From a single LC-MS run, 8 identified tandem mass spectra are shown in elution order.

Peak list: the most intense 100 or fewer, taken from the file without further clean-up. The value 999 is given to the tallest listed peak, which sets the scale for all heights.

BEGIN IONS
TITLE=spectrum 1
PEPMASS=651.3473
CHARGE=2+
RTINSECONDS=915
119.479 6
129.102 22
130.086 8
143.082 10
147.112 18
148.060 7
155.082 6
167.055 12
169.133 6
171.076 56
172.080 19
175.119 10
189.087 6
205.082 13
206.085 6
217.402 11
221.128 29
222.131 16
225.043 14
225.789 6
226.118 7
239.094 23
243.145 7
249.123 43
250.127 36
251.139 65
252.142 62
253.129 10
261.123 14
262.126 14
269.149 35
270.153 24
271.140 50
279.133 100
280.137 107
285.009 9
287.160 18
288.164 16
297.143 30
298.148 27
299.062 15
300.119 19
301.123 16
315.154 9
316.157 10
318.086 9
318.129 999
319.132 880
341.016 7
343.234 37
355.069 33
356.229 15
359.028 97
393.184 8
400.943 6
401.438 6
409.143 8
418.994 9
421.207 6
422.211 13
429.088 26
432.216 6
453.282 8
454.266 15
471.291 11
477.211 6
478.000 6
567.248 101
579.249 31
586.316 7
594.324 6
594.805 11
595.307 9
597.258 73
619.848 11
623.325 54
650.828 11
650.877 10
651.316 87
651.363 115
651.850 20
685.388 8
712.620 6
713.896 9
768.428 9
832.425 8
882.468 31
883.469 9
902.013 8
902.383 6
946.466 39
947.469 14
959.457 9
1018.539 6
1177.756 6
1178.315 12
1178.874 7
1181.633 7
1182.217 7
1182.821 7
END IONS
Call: LK[GG]NM[Oxidation]VDQPVK - probable
Fragment annotation:
ion	m/z
y1	147.112
y3	343.234
y4	471.291
y5	586.316
y6	685.388
y7	832.425
y8	946.466
y9 2+	594.805
b2	356.229
b7	959.457
y1-H2O	129.102
y1-NH3	130.086
y4-H2O	453.282
y4-NH3	454.266
y7-CH4SO	768.428
y8-CH4SO	882.468
y9 2+ 13C	595.307
y8-CH4SO 13C	883.469
y8 13C	947.469

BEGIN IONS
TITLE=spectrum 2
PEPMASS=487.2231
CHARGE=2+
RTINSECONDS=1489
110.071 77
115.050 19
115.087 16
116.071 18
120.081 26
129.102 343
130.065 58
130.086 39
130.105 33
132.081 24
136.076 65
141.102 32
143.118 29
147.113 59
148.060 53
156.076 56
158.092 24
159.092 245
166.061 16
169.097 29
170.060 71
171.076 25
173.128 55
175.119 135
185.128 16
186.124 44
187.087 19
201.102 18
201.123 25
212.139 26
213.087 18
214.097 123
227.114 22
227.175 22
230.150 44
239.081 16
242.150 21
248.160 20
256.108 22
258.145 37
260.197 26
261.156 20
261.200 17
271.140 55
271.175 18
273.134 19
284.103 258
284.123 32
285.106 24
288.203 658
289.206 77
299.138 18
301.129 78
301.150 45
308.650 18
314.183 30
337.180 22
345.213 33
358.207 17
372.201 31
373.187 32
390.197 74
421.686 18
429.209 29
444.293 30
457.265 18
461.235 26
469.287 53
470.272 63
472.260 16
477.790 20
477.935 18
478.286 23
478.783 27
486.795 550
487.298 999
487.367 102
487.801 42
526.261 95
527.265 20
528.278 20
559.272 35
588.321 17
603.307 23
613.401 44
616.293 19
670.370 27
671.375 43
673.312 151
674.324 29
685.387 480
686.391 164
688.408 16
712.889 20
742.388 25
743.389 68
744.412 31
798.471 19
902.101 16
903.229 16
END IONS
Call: WNPDAK[GG]E - confident
Fragment annotation:
ion	m/z
y1	148.060
y2	390.197
y3	461.235
y5	673.312
b2	301.129
b2-NH3	284.103
a2	273.134
immonium W	159.092
b2-NH3 13C	285.106

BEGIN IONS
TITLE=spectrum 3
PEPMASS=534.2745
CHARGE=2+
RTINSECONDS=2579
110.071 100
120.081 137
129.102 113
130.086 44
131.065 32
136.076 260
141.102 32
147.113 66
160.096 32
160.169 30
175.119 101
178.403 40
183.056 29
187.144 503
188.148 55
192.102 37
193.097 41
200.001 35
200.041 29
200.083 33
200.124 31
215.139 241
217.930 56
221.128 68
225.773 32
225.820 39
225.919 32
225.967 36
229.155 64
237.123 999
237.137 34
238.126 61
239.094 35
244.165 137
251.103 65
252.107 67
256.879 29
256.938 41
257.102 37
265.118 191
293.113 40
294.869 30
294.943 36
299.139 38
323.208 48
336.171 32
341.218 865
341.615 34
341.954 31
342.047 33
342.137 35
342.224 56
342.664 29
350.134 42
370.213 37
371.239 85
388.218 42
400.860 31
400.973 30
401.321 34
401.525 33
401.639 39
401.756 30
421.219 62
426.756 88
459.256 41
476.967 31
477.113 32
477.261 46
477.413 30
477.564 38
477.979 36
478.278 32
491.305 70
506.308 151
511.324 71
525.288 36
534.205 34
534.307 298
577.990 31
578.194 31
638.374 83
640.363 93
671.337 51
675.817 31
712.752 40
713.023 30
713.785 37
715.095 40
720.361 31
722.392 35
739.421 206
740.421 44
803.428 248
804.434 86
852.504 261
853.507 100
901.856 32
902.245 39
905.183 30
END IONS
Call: TYYEGLPPK - confident
Fragment annotation:
ion	m/z
y1	147.113
y2	244.165
y3	341.218
y5	511.324
y6	640.363
y7	803.428
b2	265.118
y1-H2O	129.102
y1-NH3	130.086
y3-H2O	323.208
a2	237.123
int(YEG)	350.134
immonium Y	136.076
a2 13C	238.126
y7 13C	804.434

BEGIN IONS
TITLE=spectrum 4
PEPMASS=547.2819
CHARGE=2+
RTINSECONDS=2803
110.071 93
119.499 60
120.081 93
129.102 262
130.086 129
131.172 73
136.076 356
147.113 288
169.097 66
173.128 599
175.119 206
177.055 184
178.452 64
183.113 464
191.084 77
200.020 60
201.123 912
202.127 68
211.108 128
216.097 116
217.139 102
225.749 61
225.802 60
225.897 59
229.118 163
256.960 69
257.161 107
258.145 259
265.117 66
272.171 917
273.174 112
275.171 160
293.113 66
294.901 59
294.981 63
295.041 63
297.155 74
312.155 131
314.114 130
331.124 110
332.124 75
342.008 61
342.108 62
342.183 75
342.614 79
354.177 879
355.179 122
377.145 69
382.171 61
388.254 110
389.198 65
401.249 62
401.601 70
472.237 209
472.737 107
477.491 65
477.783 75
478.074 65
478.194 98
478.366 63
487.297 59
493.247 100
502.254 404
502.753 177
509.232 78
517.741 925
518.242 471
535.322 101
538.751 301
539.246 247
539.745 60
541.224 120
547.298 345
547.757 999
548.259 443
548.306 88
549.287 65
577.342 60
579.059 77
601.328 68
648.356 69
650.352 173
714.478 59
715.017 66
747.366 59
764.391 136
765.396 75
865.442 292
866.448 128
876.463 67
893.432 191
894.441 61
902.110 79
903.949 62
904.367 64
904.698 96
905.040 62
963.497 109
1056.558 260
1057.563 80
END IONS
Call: EVTNDFLQK - confident
Fragment annotation:
ion	m/z
y1	147.113
y2	275.171
y3	388.254
y4	535.322
y5	650.352
y6	764.391
y7	865.442
b2	229.118
y1-H2O	129.102
y1-NH3	130.086
y2-H2O	257.161
y2-NH3	258.145
y6-NH3	747.366
b2-H2O	211.108
b3-H2O	312.155
b5-H2O	541.224
a2	201.123
int(TND)	331.124
int(NDF)	377.145
int(TNDF)	478.194
immonium F	120.081
a2 13C	202.127
y6 13C	765.396
y7 13C	866.448

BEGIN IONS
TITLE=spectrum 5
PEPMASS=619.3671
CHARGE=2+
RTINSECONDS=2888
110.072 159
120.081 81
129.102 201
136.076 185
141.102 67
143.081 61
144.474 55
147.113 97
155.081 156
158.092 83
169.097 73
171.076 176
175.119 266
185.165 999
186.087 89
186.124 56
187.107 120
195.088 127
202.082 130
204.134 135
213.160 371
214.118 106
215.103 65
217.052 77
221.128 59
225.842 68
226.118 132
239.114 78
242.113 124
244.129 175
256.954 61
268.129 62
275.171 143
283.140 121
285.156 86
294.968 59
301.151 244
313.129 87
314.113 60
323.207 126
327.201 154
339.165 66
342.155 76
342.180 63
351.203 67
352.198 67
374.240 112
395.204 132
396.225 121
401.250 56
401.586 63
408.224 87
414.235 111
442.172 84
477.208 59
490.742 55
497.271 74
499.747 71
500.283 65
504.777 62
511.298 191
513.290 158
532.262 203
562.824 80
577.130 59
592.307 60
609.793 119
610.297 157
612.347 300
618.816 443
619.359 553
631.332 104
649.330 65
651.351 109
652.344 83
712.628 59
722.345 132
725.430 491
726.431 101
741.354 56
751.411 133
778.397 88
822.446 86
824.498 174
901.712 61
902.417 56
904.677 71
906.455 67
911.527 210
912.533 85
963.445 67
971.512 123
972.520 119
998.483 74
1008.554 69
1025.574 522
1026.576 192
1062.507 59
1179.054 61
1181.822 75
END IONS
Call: LVNSVLTHVAGK - confident
Fragment annotation:
ion	m/z
y1	147.113
y2	204.134
y3	275.171
y4	374.240
y5	511.298
y6	612.347
y7	725.430
y8	824.498
y9	911.527
y10	1025.574
y10 2+	513.290
y11 2+	562.824
b2	213.160
b3	327.201
b4	414.235
y1-H2O	129.102
y2-H2O	186.124
y2-NH3	187.107
y10-NH3	1008.554
y10-NH3 2+	504.777
b4-H2O	396.225
a2	185.165
int(VNS-H2O)	283.140
int(VNS)	301.151
int(LTH)	352.198
immonium H	110.072
y7 13C	726.431
y9 13C	912.533
y10 13C	1026.576

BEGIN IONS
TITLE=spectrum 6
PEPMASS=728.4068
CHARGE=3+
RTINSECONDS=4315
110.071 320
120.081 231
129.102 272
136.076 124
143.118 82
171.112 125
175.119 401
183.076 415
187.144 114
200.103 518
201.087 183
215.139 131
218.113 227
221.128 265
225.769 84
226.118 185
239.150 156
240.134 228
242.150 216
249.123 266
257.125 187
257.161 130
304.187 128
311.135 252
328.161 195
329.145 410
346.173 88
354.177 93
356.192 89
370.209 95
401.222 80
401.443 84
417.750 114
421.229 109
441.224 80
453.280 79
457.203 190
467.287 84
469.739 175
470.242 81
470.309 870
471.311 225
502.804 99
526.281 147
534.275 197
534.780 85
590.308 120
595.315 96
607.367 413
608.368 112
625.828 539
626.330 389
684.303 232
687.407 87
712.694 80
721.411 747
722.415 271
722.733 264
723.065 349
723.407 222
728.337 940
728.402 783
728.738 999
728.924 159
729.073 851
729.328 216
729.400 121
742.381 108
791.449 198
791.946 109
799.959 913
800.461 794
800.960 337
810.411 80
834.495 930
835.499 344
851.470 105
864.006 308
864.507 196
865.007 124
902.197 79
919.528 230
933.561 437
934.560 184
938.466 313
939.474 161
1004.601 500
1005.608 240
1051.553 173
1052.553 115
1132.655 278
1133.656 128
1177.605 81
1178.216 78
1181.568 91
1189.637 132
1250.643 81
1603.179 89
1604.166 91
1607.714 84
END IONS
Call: [Acetyl]-SAQQKPQAGLQAVLNHPVVR - confident
Fragment annotation:
ion	m/z
y1	175.119
y4	470.309
y5	607.367
y5 2+	304.187
y6	721.411
y7	834.495
y7 2+	417.750
y8	933.561
y8 2+	467.287
y9	1004.601
y9 2+	502.804
y10	1132.655
y13 2+	687.407
y15 2+	799.959
y16 2+	864.006
b2	201.087
b3	329.145
b4	457.203
b7	810.411
b8 2+	441.224
b9	938.466
b9 2+	469.739
b10	1051.553
b10 2+	526.281
b11 2+	590.308
b12	1250.643
b12 2+	625.828
y2-NH3	257.161
y4-NH3	453.280
y15-NH3 2+	791.449
y17-NH3 2+	919.528
b2-H2O	183.076
b3-H2O	311.135
precursor-NH3 3+	722.733
precursor 3+	728.402
int(GL-CO)	143.118
int(GL)	171.112
int(AQ)	200.103
int(PQ)	226.118
int(LQ)	242.150
int(QQ)	257.125
int(AQQ)	328.161
int(PQAG)	354.177
int(QAGL)	370.209
immonium H	110.071
b9 2+ 13C	470.242
y4 13C	471.311
y5 13C	608.368
b12 2+ 13C	626.330
y6 13C	722.415
precursor-NH3 3+ 13C	723.065
precursor-NH3 3+ 13C2	723.407
precursor 3+ 13C	728.738
precursor 3+ 13C2	729.073
precursor 3+ 13C3	729.400
y15-NH3 2+ 13C	791.946
y15 2+ 13C	800.461
y15 2+ 13C2	800.960
y7 13C	835.499
y16 2+ 13C	864.507
y16 2+ 13C2	865.007
y8 13C	934.560
b9 13C	939.474
y9 13C	1005.608
b10 13C	1052.553
y10 13C	1133.656

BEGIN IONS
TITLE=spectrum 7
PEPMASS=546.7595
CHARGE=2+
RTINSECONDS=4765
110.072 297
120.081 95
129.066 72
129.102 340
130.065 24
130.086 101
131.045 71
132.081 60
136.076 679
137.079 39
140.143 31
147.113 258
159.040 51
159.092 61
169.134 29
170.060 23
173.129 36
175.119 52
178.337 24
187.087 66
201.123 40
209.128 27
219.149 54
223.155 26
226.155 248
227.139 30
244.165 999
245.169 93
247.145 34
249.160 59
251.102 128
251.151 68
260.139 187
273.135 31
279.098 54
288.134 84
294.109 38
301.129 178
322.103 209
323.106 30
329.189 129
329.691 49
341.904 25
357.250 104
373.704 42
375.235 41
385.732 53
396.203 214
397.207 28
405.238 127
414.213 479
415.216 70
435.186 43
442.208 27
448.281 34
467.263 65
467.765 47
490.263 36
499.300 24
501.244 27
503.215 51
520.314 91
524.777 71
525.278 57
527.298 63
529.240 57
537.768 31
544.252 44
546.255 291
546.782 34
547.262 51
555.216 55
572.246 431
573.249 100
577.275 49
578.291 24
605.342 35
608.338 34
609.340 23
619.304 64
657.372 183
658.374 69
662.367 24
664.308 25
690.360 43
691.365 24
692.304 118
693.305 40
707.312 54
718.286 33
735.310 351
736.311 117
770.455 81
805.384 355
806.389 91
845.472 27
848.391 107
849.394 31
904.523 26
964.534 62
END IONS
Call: TWWEDSIR - probable
Fragment annotation:
ion	m/z
y1	175.119
y3	375.235
y4	490.263
y5	619.304
y6	805.384
b2	288.134
b5	718.286
a2	260.139
immonium W	159.092
y6 13C	806.389

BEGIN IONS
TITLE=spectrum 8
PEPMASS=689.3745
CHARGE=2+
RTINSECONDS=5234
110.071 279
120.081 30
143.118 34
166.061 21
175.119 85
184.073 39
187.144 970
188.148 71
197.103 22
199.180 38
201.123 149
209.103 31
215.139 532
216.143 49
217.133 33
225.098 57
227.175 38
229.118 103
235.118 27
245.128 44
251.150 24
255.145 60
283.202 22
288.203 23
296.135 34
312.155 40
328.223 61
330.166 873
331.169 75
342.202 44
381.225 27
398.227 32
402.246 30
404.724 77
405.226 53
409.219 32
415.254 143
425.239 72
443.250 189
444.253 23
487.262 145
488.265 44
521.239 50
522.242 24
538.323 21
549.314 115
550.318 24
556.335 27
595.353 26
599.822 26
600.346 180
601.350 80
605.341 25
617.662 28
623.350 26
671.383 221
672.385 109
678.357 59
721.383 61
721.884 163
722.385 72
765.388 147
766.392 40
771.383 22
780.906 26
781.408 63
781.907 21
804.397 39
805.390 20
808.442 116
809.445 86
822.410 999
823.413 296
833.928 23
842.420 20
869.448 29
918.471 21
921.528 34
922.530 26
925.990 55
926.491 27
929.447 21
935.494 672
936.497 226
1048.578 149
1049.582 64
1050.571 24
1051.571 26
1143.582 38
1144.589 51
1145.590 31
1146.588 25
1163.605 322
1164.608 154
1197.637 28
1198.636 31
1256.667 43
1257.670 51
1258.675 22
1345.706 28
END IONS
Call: TLDILGSEFNLR - confident
Fragment annotation:
ion	m/z
y1	175.119
y2	288.203
y3	402.246
y4	549.314
y5	678.357
y6	765.388
y7	822.410
y8	935.494
y9	1048.578
y10	1163.605
b2	215.139
b3	330.166
b4	443.250
b5	556.335
y7-H2O	804.397
y7-NH3	805.390
y8-NH3	918.471
b3-H2O	312.155
b4-H2O	425.239
b5-H2O	538.323
a2	187.144
a4	415.254
int(IL-CO)	199.180
int(LD-CO)	201.123
int(IL)	227.175
int(LD)	229.118
int(LDI)	342.202
immonium F	120.081
a2 13C	188.148
b2 13C	216.143
b3 13C	331.169
b4 13C	444.253
y4 13C	550.318
y6 13C	766.392
y7 13C	823.413
y8 13C	936.497
y9 13C	1049.582
y10 13C	1164.608

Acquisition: The sample originates from Phaffia rhodozyma. The study asks how the E3 ubiquitin ligase PTR1 regulates carotenoid, sterol and lipid metabolism in the astaxanthin-producing yeast Xanthophyllomyces dendrorhous. Ubiquitinated peptides from wild-type strain CBS 6938 cells were compared with those from a PTR1-disrupted mutant. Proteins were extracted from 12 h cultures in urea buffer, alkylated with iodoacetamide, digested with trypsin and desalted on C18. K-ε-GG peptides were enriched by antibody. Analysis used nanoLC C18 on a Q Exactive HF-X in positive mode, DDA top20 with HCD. Protease used: trypsin. Setup: Q Exactive HF-X, HCD.